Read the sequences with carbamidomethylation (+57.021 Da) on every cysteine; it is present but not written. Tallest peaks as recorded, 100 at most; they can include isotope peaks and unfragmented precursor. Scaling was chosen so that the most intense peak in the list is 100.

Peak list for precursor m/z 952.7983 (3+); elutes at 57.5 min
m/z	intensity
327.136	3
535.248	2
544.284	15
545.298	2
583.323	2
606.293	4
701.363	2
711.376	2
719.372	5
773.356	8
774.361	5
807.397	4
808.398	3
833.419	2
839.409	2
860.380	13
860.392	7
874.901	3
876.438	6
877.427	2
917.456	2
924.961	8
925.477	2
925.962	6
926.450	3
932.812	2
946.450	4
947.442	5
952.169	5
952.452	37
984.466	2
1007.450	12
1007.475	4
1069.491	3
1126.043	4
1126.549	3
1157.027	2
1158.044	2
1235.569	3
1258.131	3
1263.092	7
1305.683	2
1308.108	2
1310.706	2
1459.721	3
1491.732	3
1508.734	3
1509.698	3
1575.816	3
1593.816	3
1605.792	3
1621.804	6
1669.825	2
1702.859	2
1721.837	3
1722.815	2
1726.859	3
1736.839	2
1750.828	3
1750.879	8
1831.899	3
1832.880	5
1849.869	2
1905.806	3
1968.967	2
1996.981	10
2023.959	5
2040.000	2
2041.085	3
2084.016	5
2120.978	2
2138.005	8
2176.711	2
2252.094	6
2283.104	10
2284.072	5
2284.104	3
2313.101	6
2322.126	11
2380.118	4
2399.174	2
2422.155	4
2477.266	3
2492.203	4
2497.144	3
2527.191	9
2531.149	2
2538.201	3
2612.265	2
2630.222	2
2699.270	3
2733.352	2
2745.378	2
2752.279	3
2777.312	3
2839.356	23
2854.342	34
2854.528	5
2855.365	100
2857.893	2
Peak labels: 544.284 y5, 860.380 y8, 1007.450 y9, 2322.126 y21, 1996.981 b18, 773.356 y7, 2138.005 y19, 2313.101 b21, 1621.804 b15, 2023.959 y18, 719.372 b7, 1832.880 b17-NH3, 2084.016 b19, 774.361 y7 isotope, 1126.043 y20++, 606.293 b6, 1235.569 y11, 1750.828 b16, 1069.491 y19++, 1593.816 a15, 1126.549 y20++ isotope, 1508.734 b14, 926.450 y16-H2O++, 1831.899 b17-H2O, 2120.978 y19-NH3, 1157.027 b21++, 535.248 b5, 833.419 b8, 925.477 b17++, 1722.815 y15, 701.363 b7-H2O
Proposed sequence: VGYNTAINGPFN(deam)KMIEVFSNDPANSR
Chance of being right: 0.90
Explained intensity: 28%
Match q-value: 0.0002
Order not shown by the fragments: V1-T5, G9-F11, N12-M14, N20-D21, P22-R26

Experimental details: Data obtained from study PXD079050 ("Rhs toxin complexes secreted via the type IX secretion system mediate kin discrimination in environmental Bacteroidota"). The material is from Chryseobacterium nematophagum. Sample details: material: culture supernatant (secreted proteins); time: overnight culture; extract: TCA precipitation. The protease used was trypsin. The measurements were made on timsTOF HT.